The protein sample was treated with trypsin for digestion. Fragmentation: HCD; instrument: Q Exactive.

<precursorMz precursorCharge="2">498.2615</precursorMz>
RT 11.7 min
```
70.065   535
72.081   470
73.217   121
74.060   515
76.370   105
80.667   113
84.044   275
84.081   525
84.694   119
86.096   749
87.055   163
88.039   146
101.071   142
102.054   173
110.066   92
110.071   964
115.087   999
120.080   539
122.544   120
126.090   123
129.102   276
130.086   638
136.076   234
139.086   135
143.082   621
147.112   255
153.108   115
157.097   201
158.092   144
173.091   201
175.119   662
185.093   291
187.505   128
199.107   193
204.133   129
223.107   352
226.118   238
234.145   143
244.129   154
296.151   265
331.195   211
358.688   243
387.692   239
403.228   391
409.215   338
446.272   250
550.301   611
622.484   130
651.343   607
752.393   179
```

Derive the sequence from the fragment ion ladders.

The neutral mass of the precursor (m/z 498.2615, 2+) is 994.508 Da.

From a start of water plus a proton (19.018), the y ions read from the C-terminal end:
y1 175.119: +156.101 = R
y3 403.228: +228.109 = a gap that fits D + L/I, or E + V, or M + P (order open)
y4 550.301: +147.073 = F
y5 651.343: +101.042 = T
y6 752.393: +101.050 = T
Beyond the last y ion, up to the whole peptide (MH+): 243.12 = a gap that fits D + K, or R + S (order open)

b-ion ladder, read starting at the N-terminus, from a single proton (1.007):
b2 143.082: +142.075 = perhaps A + A
b3 244.129: +101.047 = T

What the steps support is (142.075 Da)TTTF(228.109 Da)R; they leave the rest open.

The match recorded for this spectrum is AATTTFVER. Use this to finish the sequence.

142.075: AA, 142.074 by calculation
228.109: VE, 228.111 by calculation
The whole peptide comes to 994.508 Da, against 994.508 measured.

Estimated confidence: 99%
Peak labels:
- imm(V), 72.081
- imm(T), 74.060
- imm(E-H2O), 84.044
- imm(E), 102.054
- a2, 115.087
- imm(F), 120.080
- b2, 143.082
- y1-NH3, 158.092
- y1, 175.119
- b3-H2O, 226.118
- b3, 244.129
- y3, 403.228
- y4, 550.301
- y5, 651.343
- y6, 752.393